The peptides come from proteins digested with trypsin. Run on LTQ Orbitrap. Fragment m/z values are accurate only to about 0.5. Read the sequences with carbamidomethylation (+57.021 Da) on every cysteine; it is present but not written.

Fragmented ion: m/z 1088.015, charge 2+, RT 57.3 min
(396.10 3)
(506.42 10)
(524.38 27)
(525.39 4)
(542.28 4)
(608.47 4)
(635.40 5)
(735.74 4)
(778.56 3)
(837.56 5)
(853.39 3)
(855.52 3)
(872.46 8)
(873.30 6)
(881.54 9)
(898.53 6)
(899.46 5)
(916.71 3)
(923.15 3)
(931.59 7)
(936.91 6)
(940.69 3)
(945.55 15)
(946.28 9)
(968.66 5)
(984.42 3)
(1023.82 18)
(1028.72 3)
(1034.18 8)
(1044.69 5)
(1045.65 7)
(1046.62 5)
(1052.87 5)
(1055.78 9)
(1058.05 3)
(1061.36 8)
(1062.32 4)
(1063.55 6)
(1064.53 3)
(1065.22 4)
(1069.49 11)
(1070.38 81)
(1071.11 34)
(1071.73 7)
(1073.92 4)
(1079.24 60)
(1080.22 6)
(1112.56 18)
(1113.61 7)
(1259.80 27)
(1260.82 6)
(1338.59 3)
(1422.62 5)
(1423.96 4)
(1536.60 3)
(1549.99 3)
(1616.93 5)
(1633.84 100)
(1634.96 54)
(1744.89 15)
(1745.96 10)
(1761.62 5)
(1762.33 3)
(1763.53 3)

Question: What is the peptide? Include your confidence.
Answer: EGVKQPNYFGSMTQCSTLK (99%)

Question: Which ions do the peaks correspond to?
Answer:
mz,ion
608.47,y5
837.56,y7
968.66,y8
1055.78,y9
1112.56,y10
1259.80,y11
1633.84,y14
881.54,y15++
945.55,y16++
1023.82,y18++
542.28,b5
916.71,b8
1063.55,b9
1338.59,b12
1616.93,y14-NH3
1744.89,y15-NH3
872.46,y15-H2O++
524.38,b5-H2O
898.53,b8-H2O
1045.65,b9-H2O
1549.99,b14-H2O
1079.24,p-H2O++
1064.53,b9 isotope
1113.61,y10 isotope
1260.82,y11 isotope
1634.96,y14 isotope
1745.96,y15-NH3 isotope

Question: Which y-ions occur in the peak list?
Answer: y5, y7, y8, y9, y10, y11, y14, y15, y16 and y18.

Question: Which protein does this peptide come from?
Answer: Inositol-3-phosphate synthase (INO1, P11986), residues 98 to 116.

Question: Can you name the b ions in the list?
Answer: b5, b8, b9 and b12.

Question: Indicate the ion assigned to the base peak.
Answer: m/z 1633.84, ion y14, the last 14 residues (PNYFGSMTQCSTLK), charge 1+.